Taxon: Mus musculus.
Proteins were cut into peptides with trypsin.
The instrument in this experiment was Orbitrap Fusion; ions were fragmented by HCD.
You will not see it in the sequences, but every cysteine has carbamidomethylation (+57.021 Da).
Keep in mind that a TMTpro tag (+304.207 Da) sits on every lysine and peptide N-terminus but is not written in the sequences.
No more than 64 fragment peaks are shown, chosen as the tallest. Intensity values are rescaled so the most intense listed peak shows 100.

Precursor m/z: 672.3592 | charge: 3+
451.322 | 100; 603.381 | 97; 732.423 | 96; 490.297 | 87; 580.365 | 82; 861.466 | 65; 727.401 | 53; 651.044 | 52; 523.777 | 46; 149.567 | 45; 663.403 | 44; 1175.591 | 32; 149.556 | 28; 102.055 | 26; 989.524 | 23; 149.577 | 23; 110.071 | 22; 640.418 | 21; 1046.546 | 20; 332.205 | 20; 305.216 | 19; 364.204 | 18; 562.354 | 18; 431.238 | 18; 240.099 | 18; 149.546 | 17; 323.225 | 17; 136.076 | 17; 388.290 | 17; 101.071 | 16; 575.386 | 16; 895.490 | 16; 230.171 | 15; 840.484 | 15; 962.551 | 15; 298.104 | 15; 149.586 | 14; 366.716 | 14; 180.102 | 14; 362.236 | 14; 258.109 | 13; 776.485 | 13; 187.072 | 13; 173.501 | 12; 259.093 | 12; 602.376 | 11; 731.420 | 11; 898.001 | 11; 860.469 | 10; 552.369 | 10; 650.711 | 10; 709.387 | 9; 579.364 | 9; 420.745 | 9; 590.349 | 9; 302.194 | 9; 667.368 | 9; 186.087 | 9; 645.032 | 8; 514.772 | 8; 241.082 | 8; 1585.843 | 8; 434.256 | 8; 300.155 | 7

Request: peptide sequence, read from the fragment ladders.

Precursor at m/z 672.3592 and 3+, hence neutral mass 2014.056 Da.

y series, read from the C-terminus, beginning at water plus a proton (19.018):
y1 451.322: +432.304 = K(+304.21)
y2 580.365: +129.043 = E
y3 727.401: +147.036 = M(+15.99)
y4 840.484: +113.083 = L/I
Delta mass, final y ion to intact peptide (MH+): 1174.58 = a gap that this step does not resolve

b series from the N-terminal end, starting value H+ (1.007):
b1 362.236: +361.229 = G with the terminal +304.21
b2 490.297: +128.061 = Q
b3 603.381: +113.084 = L/I
b4 732.423: +129.042 = E
b5 861.466: +129.043 = E
b6 989.524: +128.058 = Q
b7 1046.546: +57.022 = G
b8 1175.591: +129.045 = E

The match is GQIEEQGELM(ox)EK (calculated mass 2014.054 Da). The mass differences alone cannot distinguish L from I.

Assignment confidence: very strong
Labelled peaks: 451.322 -> y1+ | 580.365 -> y2+ | 727.401 -> y3+ | 364.204 -> y3++ | 840.484 -> y4+ | 420.745 -> y4++ | 362.236 -> b1+ | 490.297 -> b2+ | 603.381 -> b3+ | 732.423 -> b4+ | 861.466 -> b5+ | 989.524 -> b6+ | 1046.546 -> b7+ | 1175.591 -> b8+ | 562.354 -> y2-H2O+ | 663.403 -> y3-CH4SO+ | 709.387 -> y3-H2O+ | 332.205 -> y3-CH4SO++ | 776.485 -> y4-CH4SO+ | 962.551 -> y6-CH4SO+ | 575.386 -> a3+ | 186.087 -> QG internal | 187.072 -> GE internal | 240.099 -> EQ-H2O internal | 241.082 -> EE-H2O internal | 258.109 -> EQ internal | 259.093 -> EE internal | 300.155 -> GEL internal | 101.071 -> immonium Q | 102.055 -> immonium E | 305.216 -> intact tag